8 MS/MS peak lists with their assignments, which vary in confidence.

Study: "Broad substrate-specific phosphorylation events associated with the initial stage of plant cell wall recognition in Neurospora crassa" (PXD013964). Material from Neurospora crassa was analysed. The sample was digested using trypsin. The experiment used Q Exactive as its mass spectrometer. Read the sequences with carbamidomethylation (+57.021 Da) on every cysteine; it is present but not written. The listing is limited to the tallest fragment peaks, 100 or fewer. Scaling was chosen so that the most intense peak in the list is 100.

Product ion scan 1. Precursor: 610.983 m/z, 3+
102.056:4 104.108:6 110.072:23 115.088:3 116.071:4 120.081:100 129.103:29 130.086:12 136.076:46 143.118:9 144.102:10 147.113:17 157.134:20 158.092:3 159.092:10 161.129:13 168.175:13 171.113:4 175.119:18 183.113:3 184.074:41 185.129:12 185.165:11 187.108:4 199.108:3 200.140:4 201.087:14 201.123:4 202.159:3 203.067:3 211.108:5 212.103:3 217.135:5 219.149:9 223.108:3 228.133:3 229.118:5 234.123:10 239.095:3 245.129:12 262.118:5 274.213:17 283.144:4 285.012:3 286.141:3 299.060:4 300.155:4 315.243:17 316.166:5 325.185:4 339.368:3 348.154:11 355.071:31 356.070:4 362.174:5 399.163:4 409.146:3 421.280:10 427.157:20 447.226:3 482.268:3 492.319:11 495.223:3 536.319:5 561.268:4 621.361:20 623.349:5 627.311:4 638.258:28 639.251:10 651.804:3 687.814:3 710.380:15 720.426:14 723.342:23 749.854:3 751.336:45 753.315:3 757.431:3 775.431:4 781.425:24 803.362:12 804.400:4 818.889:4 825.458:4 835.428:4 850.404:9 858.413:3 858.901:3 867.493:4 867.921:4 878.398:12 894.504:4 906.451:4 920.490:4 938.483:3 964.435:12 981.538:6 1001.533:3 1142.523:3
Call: no peptide assigned

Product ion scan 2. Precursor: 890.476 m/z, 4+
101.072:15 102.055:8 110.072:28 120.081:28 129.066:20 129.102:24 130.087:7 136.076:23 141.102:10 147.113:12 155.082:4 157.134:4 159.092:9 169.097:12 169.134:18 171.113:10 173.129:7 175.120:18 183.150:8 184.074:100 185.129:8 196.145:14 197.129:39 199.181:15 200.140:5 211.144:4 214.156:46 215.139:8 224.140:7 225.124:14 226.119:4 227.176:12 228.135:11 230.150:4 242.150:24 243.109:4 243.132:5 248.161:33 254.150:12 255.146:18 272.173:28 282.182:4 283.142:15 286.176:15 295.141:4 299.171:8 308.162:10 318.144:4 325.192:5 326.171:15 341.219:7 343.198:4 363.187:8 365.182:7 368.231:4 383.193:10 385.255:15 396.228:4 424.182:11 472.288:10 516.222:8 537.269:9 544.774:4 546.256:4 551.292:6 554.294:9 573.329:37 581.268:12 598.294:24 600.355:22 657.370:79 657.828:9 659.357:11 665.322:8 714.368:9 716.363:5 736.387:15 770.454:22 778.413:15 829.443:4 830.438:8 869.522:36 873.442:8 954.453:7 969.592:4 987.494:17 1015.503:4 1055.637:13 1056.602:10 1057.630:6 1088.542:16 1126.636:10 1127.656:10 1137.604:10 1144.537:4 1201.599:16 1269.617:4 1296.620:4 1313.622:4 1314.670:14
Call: QITGPANIILEDAVHLAASEQALLTGGHYPLDTK selected as M+2 (confidence 0.80); else QITGPAN(deam)IILEDAVHLAASEQALLTGGHYPLDTK selected as M+1 (confidence 0.05)
Assigned peaks (first sequence): {"147.113": "y1", "248.161": "y2", "363.187": "y3", "573.329": "y5", "736.387": "y6", "873.442": "y7", "987.494": "y9", "1088.542": "y10", "544.774": "y10++", "242.150": "b2", "343.198": "b3", "1137.604": "b33+++", "129.102": "y1-H2O", "130.087": "y1-NH3", "230.150": "y2-H2O", "224.140": "b2-H2O", "225.124": "b2-NH3", "325.192": "b3-H2O", "326.171": "b3-NH3", "383.193": "b4-NH3", "551.292": "b6-NH3", "665.322": "b7-NH3", "778.413": "b8-NH3", "101.072": "a1", "214.156": "a2", "226.119": "internal-GPA", "283.142": "internal-PAN", "299.171": "internal-ANI", "341.219": "internal-NII", "396.228": "internal-PANI", "102.055": "E immonium", "110.072": "H immonium", "136.076": "Y immonium"}

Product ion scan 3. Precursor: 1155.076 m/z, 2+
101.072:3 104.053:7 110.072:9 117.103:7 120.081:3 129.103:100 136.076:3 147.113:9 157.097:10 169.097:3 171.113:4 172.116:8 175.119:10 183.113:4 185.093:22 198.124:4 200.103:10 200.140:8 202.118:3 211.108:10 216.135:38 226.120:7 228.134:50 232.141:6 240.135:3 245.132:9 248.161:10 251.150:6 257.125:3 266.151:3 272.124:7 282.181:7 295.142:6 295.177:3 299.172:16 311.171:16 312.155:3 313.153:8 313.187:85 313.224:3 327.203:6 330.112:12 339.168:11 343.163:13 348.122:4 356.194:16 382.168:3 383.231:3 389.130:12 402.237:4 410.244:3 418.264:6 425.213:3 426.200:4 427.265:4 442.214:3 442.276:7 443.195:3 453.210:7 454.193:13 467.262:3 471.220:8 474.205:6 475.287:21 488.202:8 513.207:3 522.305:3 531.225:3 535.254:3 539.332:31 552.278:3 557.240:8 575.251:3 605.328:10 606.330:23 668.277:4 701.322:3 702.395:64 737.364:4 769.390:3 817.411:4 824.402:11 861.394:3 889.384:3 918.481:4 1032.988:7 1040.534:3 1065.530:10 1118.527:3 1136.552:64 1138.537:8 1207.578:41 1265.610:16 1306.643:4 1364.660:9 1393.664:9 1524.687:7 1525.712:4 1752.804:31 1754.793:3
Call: VQAGVDMTLSVAPSQSMMGGLTK selected as M+1 (confidence 0.95); else VQAGDVMTLSVAPSQSMMGGLTK selected as M+1 (confidence 0.05)
Assigned peaks (first sequence): {"147.113": "y1", "248.161": "y2", "418.264": "y4", "475.287": "y5", "606.330": "y6", "737.364": "y7", "824.402": "y8", "1136.552": "y11", "1207.578": "y12", "1306.643": "y13", "1393.664": "y14", "228.134": "b2", "299.172": "b3", "356.194": "b4", "701.322": "b7", "129.103": "y1-H2O", "1118.527": "y11-H2O", "211.108": "b2-NH3", "339.168": "b4-NH3", "552.278": "b6-H2O", "200.140": "a2", "257.125": "internal-QAG", "272.124": "internal-GVD", "295.142": "internal-PSQ-H2O", "313.153": "internal-PSQ", "330.112": "internal-DMT-H2O", "343.163": "internal-AGVD", "348.122": "internal-DMT", "531.225": "internal-PSQSM", "101.072": "Q immonium", "104.053": "M immonium"}

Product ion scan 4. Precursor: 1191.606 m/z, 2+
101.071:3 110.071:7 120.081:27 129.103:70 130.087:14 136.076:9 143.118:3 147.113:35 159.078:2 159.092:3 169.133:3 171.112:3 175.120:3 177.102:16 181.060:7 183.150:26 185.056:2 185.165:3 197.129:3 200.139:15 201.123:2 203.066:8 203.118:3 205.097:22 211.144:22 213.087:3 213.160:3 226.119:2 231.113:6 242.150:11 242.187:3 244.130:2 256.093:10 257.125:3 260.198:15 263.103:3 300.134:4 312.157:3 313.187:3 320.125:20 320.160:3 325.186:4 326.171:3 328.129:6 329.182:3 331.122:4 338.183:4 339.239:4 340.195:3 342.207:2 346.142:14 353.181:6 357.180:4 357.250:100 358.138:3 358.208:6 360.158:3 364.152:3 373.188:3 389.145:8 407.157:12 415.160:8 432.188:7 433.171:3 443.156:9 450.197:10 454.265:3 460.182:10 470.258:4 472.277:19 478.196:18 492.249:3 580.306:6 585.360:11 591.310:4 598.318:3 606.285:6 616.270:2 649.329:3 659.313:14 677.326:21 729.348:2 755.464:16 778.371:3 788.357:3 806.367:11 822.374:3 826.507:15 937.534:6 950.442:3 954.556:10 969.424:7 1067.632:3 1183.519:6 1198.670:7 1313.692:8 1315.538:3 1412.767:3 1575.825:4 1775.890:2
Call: GFDSAKAEYVDMIQAGILDPLK selected as M+1 (confidence 0.99)
Assigned peaks: {"147.113": "y1", "260.198": "y2", "357.250": "y3", "472.277": "y4", "585.360": "y5", "755.464": "y7", "826.507": "y8", "954.556": "y9", "1067.632": "y10", "1198.670": "y11", "1313.692": "y12", "1412.767": "y13", "1575.825": "y14", "1775.890": "y16", "205.097": "b2", "320.125": "b3", "407.157": "b4", "478.196": "b5", "606.285": "b6", "677.326": "b7", "806.367": "b8", "969.424": "b9", "1183.519": "b11", "778.371": "b14++", "129.103": "y1-H2O", "130.087": "y1-NH3", "242.187": "y2-H2O", "339.239": "y3-H2O", "454.265": "y4-H2O", "937.534": "y9-NH3", "389.145": "b4-H2O", "460.182": "b5-H2O", "659.313": "b7-H2O", "788.357": "b8-H2O", "177.102": "a2", "450.197": "a5", "649.329": "a7", "143.118": "internal-GI-CO", "159.078": "internal-SA", "171.112": "internal-GI", "183.150": "internal-PL-CO", "185.056": "internal-DS-H2O", "200.139": "internal-AK", "203.066": "internal-DS", "211.144": "internal-PL", "213.087": "internal-DP", "242.150": "internal-IQ", "257.125": "internal-QAG", "263.103": "internal-FD", "313.187": "internal-IQA", "326.171": "internal-LDP", "329.182": "internal-KAE", "346.142": "internal-VDM", "358.208": "internal-SAKA", "360.158": "internal-DMI", "364.152": "internal-AEY", "373.188": "internal-MIQ", "101.071": "Q immonium", "120.081": "F immonium", "136.076": "Y immonium"}

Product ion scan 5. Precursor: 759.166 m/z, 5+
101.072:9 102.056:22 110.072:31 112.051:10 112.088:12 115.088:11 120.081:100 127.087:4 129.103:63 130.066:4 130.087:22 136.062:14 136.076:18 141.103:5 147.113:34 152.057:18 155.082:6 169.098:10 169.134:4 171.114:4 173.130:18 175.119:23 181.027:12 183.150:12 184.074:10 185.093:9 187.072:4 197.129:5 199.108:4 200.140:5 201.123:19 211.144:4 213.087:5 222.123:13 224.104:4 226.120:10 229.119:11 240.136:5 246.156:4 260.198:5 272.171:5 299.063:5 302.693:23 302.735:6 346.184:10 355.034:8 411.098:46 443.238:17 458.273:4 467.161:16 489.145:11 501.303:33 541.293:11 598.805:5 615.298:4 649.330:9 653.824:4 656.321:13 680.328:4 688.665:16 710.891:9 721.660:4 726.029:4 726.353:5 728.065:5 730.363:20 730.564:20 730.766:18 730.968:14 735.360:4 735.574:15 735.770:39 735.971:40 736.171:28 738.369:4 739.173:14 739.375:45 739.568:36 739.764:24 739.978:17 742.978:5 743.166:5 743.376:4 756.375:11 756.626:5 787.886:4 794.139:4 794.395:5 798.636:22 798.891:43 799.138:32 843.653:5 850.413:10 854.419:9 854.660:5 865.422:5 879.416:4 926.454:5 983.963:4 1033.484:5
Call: SIRPVRQEDDDASVSEREPSRPSTAPSATS(ph)PGSIK selected as M+2 (confidence 0.40); else SIRPVRQEDDDASVSEREPSRPSTAPS(ph)ATSPGSIK selected as M+2 (confidence 0.10); else SIRPVRQEDDDASVSEREPSRPSTAPSAT(ph)SPGSIK selected as M+2 (confidence 0.05); else SIRPVRQEDDDAS(ph)VSEREPSRPSTAPSATSPGSIK selected as M+2 (confidence 0.05)
Assigned peaks (first sequence): {"147.113": "y1", "260.198": "y2", "501.303": "y5", "201.123": "b2", "541.293": "b9++", "598.805": "b10++", "656.321": "b11++", "735.360": "b13++", "865.422": "b23+++", "129.103": "y1-H2O", "130.087": "y1-NH3", "726.353": "b13-H2O++", "173.130": "a2", "739.173": "precursor-H3PO4^5", "101.072": "Q immonium", "102.056": "E immonium", "112.088": "R-NH3 immonium", "739.375": "precursor-H3PO4^5 M+1"}

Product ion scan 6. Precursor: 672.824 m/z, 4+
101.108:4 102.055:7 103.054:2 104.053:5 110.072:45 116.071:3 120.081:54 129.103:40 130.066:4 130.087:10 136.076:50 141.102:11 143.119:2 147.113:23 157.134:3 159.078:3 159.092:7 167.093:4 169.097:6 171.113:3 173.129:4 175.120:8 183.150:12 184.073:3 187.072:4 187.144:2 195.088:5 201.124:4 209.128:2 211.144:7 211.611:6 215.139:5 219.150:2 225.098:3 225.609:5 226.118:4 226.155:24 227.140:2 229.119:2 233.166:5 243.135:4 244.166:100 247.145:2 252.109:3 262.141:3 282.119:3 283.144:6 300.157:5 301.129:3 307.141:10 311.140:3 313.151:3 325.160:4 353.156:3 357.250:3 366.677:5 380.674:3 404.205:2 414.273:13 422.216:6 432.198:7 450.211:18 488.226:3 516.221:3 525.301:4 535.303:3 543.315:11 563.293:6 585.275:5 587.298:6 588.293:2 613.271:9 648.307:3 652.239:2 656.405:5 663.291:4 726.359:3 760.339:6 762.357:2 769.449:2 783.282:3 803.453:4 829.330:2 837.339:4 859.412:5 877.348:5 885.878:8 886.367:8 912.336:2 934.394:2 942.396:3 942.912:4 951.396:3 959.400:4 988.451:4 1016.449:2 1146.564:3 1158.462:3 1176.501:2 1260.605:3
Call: LPAGSHYFVEMGHNGNGDFIEGLPK selected as M+2 (confidence 0.50); else LPAGSHYFVEMGHN(deam)GNGDFIEGLPK selected as M+1 (confidence 0.35); else LPAGSHYFVEMGHNGN(deam)GDFIEGLPK selected as M+1 (confidence 0.15)
Assigned peaks (first sequence): {"147.113": "y1", "244.166": "y2", "357.250": "y3", "414.273": "y4", "543.315": "y5", "656.405": "y6", "211.144": "b2", "563.293": "b6", "726.359": "b7", "129.103": "y1-H2O", "130.087": "y1-NH3", "226.155": "y2-H2O", "227.140": "y2-NH3", "525.301": "y5-H2O", "183.150": "a2", "535.303": "a6", "141.102": "internal-PA-CO", "143.119": "internal-GL-CO", "159.078": "internal-EG-CO", "167.093": "internal-GH-CO", "169.097": "internal-PA", "171.113": "internal-GL", "187.072": "internal-EG", "195.088": "internal-GH", "201.124": "internal-VE-CO", "215.139": "internal-IE-CO", "219.150": "internal-FV-CO", "225.098": "internal-SH", "226.118": "internal-PAG", "229.119": "internal-VE", "243.135": "internal-IE", "247.145": "internal-FV", "252.109": "internal-HN", "282.119": "internal-GSH", "283.144": "internal-YF-CO", "300.157": "internal-IEG", "301.129": "internal-HY", "311.140": "internal-YF", "313.151": "internal-PAGS", "353.156": "internal-AGSH", "450.211": "internal-PAGSH", "613.271": "internal-PAGSHY", "101.108": "K immonium", "102.055": "E immonium", "104.053": "M immonium", "110.072": "H immonium", "120.081": "F immonium", "136.076": "Y immonium"}

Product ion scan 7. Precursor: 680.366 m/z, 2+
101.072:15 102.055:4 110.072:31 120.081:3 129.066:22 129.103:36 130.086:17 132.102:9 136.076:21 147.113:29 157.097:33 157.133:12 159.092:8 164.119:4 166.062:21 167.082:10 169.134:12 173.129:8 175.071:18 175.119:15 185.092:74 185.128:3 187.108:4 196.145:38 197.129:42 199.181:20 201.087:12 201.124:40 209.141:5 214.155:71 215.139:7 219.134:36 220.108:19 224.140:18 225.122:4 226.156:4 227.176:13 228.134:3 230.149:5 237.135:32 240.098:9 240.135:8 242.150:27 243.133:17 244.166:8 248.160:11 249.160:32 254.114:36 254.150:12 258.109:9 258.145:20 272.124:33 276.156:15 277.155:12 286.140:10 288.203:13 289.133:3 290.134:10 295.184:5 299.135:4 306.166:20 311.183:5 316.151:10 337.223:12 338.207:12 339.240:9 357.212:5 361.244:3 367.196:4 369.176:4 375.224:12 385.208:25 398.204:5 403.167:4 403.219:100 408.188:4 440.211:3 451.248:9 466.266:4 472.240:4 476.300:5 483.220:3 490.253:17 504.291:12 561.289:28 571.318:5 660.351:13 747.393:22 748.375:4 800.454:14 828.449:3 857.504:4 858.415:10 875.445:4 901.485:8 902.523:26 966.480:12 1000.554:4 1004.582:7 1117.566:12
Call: QILEQSVADVEK selected as M+1 (confidence 0.99)
Assigned peaks: {"147.113": "y1", "276.156": "y2", "375.224": "y3", "490.253": "y4", "561.289": "y5", "660.351": "y6", "747.393": "y7", "875.445": "y8", "1117.566": "y10", "242.150": "b2", "129.103": "y1-H2O", "130.086": "y1-NH3", "258.145": "y2-H2O", "357.212": "y3-H2O", "472.240": "y4-H2O", "858.415": "y8-NH3", "224.140": "b2-H2O", "225.122": "b2-NH3", "337.223": "b3-H2O", "338.207": "b3-NH3", "466.266": "b4-H2O", "966.480": "b9-H2O", "101.072": "a1", "214.155": "a2", "286.140": "internal-VAD", "385.208": "internal-VADV", "102.055": "E immonium"}

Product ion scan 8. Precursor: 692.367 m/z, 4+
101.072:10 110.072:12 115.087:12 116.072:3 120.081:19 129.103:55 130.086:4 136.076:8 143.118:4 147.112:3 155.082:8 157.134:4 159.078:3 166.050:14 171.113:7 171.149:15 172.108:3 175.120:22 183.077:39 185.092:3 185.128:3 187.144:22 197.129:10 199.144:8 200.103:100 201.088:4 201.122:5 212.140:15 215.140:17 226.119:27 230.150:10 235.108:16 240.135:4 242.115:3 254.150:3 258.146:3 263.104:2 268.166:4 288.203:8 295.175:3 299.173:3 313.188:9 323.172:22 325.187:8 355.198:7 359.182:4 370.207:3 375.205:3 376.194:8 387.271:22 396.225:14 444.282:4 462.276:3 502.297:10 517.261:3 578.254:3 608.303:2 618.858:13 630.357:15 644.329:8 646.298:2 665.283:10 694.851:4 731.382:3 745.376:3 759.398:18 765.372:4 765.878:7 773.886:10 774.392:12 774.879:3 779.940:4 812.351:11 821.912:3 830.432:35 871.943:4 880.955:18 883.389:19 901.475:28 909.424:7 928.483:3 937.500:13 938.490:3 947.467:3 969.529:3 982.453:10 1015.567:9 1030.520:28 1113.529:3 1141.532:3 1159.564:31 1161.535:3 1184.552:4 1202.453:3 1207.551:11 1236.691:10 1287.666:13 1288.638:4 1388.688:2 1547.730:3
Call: GRKPSALASTPGLPPQPQVAFSSDNSR selected as M+1 (confidence 0.90)
Assigned peaks: {"175.120": "y1", "376.194": "y3", "578.254": "y5", "665.283": "y6", "812.351": "y7", "883.389": "y8", "982.453": "y9", "1207.551": "y11", "765.372": "y14++", "821.912": "y15++", "299.173": "b6++", "969.529": "b10", "375.205": "b12+++", "1236.691": "b13", "618.858": "b13++", "779.940": "b16++", "1287.666": "b26-NH3++", "101.072": "Q immonium", "120.081": "F immonium", "765.878": "y14++ M+1"}